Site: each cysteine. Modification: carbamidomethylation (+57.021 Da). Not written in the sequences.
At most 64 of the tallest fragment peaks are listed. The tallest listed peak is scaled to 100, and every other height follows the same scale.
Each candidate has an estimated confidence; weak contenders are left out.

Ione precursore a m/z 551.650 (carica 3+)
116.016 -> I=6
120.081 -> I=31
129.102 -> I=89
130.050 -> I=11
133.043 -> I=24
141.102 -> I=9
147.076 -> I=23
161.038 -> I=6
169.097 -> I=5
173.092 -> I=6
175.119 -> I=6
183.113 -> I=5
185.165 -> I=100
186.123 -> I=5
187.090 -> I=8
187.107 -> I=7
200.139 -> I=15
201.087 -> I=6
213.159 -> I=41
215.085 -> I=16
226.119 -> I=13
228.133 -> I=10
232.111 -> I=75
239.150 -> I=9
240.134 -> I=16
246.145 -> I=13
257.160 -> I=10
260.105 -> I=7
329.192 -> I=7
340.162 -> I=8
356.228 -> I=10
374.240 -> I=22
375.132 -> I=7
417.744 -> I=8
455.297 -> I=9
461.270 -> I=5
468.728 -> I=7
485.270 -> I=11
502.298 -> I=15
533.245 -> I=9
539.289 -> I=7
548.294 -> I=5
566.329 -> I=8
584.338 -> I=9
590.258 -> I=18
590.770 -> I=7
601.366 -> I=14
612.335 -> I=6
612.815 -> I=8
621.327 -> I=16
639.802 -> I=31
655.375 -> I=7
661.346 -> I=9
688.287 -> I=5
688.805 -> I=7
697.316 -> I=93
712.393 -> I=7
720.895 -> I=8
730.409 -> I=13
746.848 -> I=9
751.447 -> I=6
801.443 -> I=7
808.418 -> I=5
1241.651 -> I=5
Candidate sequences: {"VLAKPQNTAEVQKVQ": "99%"}
Modifications: none
Calculated mass: 1651.9257 Da
Explained intensity: 38%
Bonds covered: 10 of 14
From protein: Poliovirus receptor (PVR, P15151)
Residues: 141-155
Species: Homo sapiens
Neutral mass: 1651.928 Da
Order not fixed by the main ion series: V1-L2, A3-K4, P5-N7
Labelled peaks: 185.165 a2; 213.159 b2; 147.076 y1; 374.240 y3; 621.327 y11^2+; 502.298 y4; 601.366 y5; 246.145 y2; 730.409 y6; 485.270 y4-NH3; 130.050 y1-NH3; 356.228 y3-H2O; 228.133 y2-H2O; 584.338 y5-NH3; 455.297 internal VQKV; 720.895 y13^2+; 340.162 internal PQN; 417.744 b8-H2O^2+; 612.815 y11-NH3^2+; 801.443 y7; 712.393 y6-H2O; 751.447 b7; 1241.651 y11

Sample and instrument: In terms of species, the sample is from Homo sapiens. Experimental condition: material: urine; clinical group: healthy; extract: protein fraction (ultrafiltration retentate, digested); fraction: fraction 6; method: LC-MS/MS, Q Exactive. Which fragmentation method? HCD.